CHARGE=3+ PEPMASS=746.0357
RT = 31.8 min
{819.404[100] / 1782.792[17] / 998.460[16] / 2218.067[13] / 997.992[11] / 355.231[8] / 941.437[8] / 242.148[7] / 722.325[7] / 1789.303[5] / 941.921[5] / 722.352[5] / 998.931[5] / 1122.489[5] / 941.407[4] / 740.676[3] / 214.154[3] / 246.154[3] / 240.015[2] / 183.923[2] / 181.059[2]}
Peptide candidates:
* QLIVGVNKM(ox)DSSEPPYSEAR	90%
Elemental formula: C95H154N26O34S
Calculated monoisotopic mass: 2235.0841 Da
Precursor mass error: +0.5 ppm
Matched intensity: 72%
Protein match: Elongation factor 1-alpha 1 (eEF1alpha1, P08736)
Fragment annotation: a_2 (214.154), b_2 (242.148), y_2 (246.154), b_3 (355.231), y_6 (722.352), y_7 (819.404), y_17(2+) (941.437), y_18(2+) (997.992), y_10 (1122.489), y_16 (1782.792)

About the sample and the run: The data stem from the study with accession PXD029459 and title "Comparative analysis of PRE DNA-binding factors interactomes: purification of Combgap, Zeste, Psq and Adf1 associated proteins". The sample was prepared from Drosophila melanogaster. Conditions of this sample: strain: S2 cells; material: nuclear extract; extract: immunoprecipitation eluate. Protein digestion was performed with trypsin. Instrument used: Orbitrap Fusion Lumos.